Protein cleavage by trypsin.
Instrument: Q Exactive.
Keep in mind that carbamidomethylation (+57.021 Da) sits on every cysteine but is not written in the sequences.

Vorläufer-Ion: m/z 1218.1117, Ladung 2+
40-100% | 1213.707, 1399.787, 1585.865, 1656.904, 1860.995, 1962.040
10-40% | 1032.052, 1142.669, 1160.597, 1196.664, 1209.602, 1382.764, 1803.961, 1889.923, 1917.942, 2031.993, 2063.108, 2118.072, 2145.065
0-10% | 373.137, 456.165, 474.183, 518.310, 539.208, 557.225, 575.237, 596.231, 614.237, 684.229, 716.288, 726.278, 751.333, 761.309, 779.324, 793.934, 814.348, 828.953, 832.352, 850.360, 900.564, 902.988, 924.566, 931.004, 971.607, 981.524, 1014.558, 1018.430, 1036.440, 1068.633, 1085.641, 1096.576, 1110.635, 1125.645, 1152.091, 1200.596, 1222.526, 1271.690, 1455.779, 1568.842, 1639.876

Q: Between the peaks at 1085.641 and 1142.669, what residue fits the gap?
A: Observed 57.028, residue mass 57.021, matched to glycine (G).

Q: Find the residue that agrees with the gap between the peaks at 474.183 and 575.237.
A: The difference is 101.054, which corresponds to threonine (T), residue mass 101.048.

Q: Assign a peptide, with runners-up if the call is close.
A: DQETTGFAWWAGNARLINLSGK - 0.99

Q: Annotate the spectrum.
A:
* 1585.865 = y14
* 1399.787 = y13
* 1656.904 = y15
* 1860.995 = y17
* 1213.707 = y12
* 1962.040 = y18
* 1142.669 = y11
* 1803.961 = y16
* 1917.942 = b17
* 1209.602 = parent-17^2
* 2063.108 = y19
* 2031.993 = b18
* 2145.065 = b19
* 1382.764 = y13-17
* 1160.597 = y21^2
* 1196.664 = y12-17
* 1032.052 = y19^2
* 1096.576 = y20^2
* 1568.842 = y14-17
* 1152.091 = y21-17^2
* 931.004 = y17^2
* 1085.641 = y10
* 832.352 = b8-18
* 373.137 = b3
* 981.524 = y18^2
* 850.360 = b8
* 1036.440 = b9
* 1639.876 = y15-17
* 828.953 = y15^2
* 557.225 = b5-18
* 971.607 = y9
* 1222.526 = b10
* 474.183 = b4
* 900.564 = y8
* 761.309 = b7-18
* 1125.645 = y11-17
* 614.237 = b6-18
* 779.324 = b7
* 1018.430 = b9-18
* 575.237 = b5
* 1068.633 = y10-17
* 751.333 = a7